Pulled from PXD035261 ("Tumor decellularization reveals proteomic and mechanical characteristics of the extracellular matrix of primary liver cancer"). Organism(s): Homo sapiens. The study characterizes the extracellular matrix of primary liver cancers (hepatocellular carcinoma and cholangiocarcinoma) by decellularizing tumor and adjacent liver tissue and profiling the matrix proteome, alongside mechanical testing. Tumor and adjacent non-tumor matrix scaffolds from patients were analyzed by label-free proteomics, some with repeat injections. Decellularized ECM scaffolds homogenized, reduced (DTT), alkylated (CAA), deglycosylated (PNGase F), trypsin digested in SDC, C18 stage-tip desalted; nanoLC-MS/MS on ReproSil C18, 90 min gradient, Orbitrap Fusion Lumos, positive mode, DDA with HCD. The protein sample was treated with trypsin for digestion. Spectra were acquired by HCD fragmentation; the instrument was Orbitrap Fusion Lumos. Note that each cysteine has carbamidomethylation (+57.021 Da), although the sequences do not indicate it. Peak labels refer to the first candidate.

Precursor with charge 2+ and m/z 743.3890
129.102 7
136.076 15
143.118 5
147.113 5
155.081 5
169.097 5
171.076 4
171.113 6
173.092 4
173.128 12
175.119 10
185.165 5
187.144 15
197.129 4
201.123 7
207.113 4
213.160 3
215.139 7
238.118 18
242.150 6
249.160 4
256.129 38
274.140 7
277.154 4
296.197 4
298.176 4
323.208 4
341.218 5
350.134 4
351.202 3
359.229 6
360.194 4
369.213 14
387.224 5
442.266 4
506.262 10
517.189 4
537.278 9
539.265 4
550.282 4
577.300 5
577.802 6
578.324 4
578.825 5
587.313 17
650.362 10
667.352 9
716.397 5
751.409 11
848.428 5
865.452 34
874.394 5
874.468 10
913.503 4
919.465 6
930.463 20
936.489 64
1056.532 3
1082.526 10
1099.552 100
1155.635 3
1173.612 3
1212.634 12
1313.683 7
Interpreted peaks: y1 +R = 175.12, y4 +NTF = 537.28, y5 +I = 650.36, y6 +T = 751.41, y7 +N = 865.45, y8 +A = 936.49, y9 +Y = 1099.55, y10 +I = 1212.63, y11 +T = 1313.68, b2 +AT = 173.09, b3 +T = 274.14, b4 +I = 387.22, b5 +Y = 550.28, y7-NH3 = 848.43, y8-NH3 = 919.47, y9-NH3 = 1082.53, b2-H2O = 155.08, b3-H2O = 256.13, b4-H2O = 369.21, a4 = 359.23, int(TI-CO) = 187.14, int(TI-H2O) = 197.13, int(TI) = 215.14, int(IY-CO) = 249.16, int(IY) = 277.15, Imm-Y = 136.08
ID: ATTIYANTINTFR
Assignment confidence: secure, 99%
Other candidates: nothing close
Modifications: none | Theoretical neutral mass: 1484.7623 Da | Error: +0.7 ppm | Cleavages seen: 9 of 12 | Protein: EGF-containing fibulin-like extracellular matrix protein 1 (EFEMP1, Q12805) | Species: Homo sapiens | Residues whose order the peaks leave open: A1-T2, N10-F12